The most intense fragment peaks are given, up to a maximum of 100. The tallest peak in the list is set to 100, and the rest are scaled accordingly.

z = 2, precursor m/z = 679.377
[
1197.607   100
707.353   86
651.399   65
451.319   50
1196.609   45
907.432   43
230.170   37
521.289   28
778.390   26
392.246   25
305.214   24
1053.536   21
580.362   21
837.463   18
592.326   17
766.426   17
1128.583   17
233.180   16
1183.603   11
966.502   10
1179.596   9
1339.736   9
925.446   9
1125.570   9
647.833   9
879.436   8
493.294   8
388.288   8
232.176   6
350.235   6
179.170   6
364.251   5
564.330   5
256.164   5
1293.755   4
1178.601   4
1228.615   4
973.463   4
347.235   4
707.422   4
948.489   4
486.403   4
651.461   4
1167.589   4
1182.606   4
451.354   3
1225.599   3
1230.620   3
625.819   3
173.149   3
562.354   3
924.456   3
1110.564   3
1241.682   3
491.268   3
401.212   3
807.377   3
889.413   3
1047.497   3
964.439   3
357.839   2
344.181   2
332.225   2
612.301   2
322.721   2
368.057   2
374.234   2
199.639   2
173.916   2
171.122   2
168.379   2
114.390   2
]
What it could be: {"[TMTpro]-SEADAEK[TMTpro]": "99%"}
Calculated monoisotopic mass: 1356.7382 Da | Cleavages seen: 6 of 6 | Protein's organism: Mus musculus | Observed mass: 1356.739 Da | Order taken from the database: none
Fragment matches:
* 451.319 = y1
* 580.362 = y2
* 651.399 = y3
* 766.426 = y4
* 837.463 = y5
* 966.502 = y6
* 392.246 = b1
* 521.289 = b2
* 592.326 = b3
* 707.353 = b4
* 778.390 = b5
* 907.432 = b6
* 562.354 = y2-H2O
* 948.489 = y6-H2O
* 889.413 = b6-H2O
* 364.251 = a1
* 493.294 = a2
* 564.330 = a3
* 879.436 = a6
* 305.214 = intact tag

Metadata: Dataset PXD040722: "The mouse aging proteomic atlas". The sample under study is from Mus musculus. Sample conditions: strain: C57BL/6J; genotype: wild type; mixed in run: ages 6, 15, 24 and 30 months. Proteins were proteolysed with trypsin. What were the spectra measured on? Orbitrap Fusion Lumos.